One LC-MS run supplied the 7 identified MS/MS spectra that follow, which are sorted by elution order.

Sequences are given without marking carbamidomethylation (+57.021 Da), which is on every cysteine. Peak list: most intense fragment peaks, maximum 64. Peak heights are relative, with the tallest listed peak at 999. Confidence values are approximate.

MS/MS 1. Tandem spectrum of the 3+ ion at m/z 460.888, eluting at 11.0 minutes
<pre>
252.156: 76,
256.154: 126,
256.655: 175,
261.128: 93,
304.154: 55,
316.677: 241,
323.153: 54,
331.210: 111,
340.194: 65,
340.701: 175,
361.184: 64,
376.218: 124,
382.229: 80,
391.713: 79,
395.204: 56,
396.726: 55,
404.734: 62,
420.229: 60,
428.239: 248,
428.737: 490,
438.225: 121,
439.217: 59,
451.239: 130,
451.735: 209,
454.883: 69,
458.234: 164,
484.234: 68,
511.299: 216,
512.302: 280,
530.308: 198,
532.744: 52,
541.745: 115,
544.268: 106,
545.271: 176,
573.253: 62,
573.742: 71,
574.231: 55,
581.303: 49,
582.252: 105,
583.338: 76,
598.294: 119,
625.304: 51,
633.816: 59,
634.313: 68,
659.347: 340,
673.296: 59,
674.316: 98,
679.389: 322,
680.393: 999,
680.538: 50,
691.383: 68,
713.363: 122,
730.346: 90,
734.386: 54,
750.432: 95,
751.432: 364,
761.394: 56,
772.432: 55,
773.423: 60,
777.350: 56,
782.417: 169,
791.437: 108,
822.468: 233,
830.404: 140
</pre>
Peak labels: 361.184: y(3), 454.883: p-H2O+++, 458.234: y(4), 484.234: y(9)++, 532.744: y(10)-H2O++, 541.745: y(10)++, 545.271: y(5), 598.294: y(11)++, 625.304: y(12)-NH3++, 633.816: y(12)++, 634.313: y(12)++ 13C, 674.316: y(6), 830.404: y(8)
Sequence: NAIDHGVESPDAR
How sure: strong, 90%

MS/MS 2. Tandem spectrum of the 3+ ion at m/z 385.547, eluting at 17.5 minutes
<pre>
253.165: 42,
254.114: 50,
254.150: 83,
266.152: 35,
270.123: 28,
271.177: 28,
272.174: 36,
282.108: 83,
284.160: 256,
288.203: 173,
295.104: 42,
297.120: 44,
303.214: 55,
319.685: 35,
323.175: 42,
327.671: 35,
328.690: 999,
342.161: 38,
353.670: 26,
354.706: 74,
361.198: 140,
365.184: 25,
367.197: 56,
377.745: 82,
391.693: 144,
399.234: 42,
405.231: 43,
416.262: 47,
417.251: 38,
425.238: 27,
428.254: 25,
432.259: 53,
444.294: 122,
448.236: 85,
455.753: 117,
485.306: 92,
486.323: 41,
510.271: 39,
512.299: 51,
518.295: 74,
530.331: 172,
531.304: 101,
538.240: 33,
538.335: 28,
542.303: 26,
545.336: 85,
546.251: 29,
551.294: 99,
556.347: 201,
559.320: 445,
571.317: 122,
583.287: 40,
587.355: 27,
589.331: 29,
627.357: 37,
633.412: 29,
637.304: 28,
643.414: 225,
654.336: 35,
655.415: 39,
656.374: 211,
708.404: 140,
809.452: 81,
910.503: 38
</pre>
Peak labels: 303.214: y(2), 354.706: y(5)++, 405.231: y(6)++, 432.259: y(3), 455.753: y(7)++, 512.299: y(8)++, 545.336: y(4), 708.404: y(5), 809.452: y(6), 910.503: y(7)
Sequence: MITTYLEKR
How sure: strong, 90%

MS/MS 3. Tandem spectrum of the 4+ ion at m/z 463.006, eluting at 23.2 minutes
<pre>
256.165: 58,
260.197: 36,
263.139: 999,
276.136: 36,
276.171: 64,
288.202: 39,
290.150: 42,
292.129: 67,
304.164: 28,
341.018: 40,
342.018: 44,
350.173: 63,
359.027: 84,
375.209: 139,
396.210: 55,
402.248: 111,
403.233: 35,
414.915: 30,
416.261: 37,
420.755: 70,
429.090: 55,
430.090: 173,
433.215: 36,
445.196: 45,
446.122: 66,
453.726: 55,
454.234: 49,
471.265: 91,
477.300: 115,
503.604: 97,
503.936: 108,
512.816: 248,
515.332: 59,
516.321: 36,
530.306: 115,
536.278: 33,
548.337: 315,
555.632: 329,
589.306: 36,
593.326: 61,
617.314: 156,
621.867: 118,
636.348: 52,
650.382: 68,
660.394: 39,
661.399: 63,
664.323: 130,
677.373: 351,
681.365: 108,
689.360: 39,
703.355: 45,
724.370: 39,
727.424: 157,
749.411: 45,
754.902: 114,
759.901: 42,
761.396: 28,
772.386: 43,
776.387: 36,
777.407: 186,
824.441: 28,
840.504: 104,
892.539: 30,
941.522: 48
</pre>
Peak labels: 260.197: y(2), 471.265: y(8)++, 503.604: y(12)+++, 503.936: y(12)+++ 13C, 555.632: y(14)+++, 593.326: y(15)+++, 617.314: y(10)++, 681.365: b(12)++, 754.902: y(12)++, 824.441: y(14)-NH3++, 941.522: y(8)
Sequence: ALGVFKYEPAREPMLK
How sure: strong, 90%

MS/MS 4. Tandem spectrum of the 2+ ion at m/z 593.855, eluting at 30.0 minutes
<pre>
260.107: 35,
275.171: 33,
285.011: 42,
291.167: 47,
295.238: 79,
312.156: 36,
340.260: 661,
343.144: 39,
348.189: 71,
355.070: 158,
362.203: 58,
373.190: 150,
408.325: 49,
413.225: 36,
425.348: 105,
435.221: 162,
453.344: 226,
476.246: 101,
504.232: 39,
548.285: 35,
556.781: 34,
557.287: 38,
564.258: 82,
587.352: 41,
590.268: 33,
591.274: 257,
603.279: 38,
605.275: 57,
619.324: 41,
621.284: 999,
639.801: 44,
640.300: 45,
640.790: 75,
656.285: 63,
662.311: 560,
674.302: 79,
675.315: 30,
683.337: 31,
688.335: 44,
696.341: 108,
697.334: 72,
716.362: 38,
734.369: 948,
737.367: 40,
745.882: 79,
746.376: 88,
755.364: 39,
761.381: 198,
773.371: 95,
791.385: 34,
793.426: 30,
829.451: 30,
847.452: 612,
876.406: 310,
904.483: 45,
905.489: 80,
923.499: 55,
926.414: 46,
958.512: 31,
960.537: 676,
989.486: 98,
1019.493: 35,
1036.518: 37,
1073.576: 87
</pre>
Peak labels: 291.167: y(3), 340.260: b(3), 348.189: y(4), 425.348: a(4), 435.221: y(5), 453.344: b(4), 564.258: y(6), 603.279: y(7)-H2O, 621.284: y(7), 716.362: y(8)-H2O, 734.369: y(8), 847.452: y(9), 960.537: y(10)
Sequence: LLLLLGESGSGK
How sure: very strong, 99%
Another precursor seems to contribute: MIQMTSVLDVADNSGAK [z=3] - 275.171: y(3), 362.203: y(4), 373.190: b(3), 476.246: y(5), 504.232: b(4), 591.274: y(6), 605.275: b(5), 662.311: y(7), 761.381: y(8), 791.385: b(7), 876.406: y(9), 989.486: y(10), 1019.493: b(9)

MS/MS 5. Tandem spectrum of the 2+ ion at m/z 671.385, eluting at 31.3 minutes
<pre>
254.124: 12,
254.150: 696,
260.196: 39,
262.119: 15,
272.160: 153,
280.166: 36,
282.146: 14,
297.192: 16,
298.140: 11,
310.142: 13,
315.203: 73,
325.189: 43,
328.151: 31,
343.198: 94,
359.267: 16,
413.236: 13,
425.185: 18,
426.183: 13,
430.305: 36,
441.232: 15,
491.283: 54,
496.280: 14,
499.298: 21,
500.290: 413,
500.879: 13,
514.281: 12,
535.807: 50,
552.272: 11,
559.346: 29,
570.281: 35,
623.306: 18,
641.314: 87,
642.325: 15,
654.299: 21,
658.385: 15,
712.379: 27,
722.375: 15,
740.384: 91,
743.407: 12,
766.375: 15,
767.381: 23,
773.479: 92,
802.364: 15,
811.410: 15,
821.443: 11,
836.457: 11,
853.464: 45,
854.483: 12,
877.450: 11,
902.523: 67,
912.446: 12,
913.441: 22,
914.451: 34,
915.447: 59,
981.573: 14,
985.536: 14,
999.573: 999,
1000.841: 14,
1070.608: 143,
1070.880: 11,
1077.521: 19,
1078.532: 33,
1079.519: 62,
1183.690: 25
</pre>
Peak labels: 254.150: b(3)-H2O, 260.196: y(2), 272.160: b(3), 298.140: internal-APE, 310.142: internal-PET-H2O, 315.203: a(4), 325.189: b(4)-H2O, 328.151: internal-PET, 343.198: b(4), 359.267: y(3), 430.305: y(4), 441.232: internal-PETL, 491.283: y(9)-H2O++, 500.290: y(9)++, 535.807: y(10)++, 559.346: y(5), 570.281: internal-PETLE, 641.314: internal-PETLEA, 773.479: y(7), 902.523: y(8), 981.573: y(9)-H2O, 999.573: y(9), 1070.608: y(10), 1183.690: y(11)
Sequence: GTLAPETLEAVLK
How sure: very strong, 99%

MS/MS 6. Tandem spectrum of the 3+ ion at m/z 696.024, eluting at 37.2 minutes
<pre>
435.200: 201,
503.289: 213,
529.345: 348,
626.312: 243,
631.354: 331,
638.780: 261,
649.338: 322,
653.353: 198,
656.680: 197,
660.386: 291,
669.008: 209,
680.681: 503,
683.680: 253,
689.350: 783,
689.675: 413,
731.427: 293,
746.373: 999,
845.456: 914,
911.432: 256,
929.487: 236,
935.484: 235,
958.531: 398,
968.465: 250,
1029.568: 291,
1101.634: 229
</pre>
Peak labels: 503.289: y(4), 631.354: y(5), 746.373: y(6), 845.456: y(7), 958.531: y(8), 1029.568: y(9)
Sequence: AINDLAGEWSALVDQSQLR
How sure: strong, 90%

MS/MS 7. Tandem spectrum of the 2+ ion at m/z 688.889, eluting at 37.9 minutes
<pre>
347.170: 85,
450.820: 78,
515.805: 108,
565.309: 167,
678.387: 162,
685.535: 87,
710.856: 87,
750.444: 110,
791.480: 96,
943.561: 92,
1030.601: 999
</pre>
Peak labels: 347.170: b(3), 515.805: y(10)++, 565.309: y(5), 678.387: y(6), 791.480: y(7), 1030.601: y(10)
Sequence: AFQPAALLAFATR
How sure: strong, 90%

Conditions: Taxon: Myxococcus xanthus DK 1622. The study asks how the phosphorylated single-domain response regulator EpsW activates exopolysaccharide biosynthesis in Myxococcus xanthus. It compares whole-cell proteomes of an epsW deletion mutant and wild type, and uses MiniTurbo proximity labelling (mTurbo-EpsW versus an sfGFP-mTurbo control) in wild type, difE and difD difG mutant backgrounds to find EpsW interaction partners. Conditions of this sample: strain: DK1622 background; material: cells. enzyme=trypsin. The spectra come from Orbitrap Exploris 480, and fragmentation was by HCD.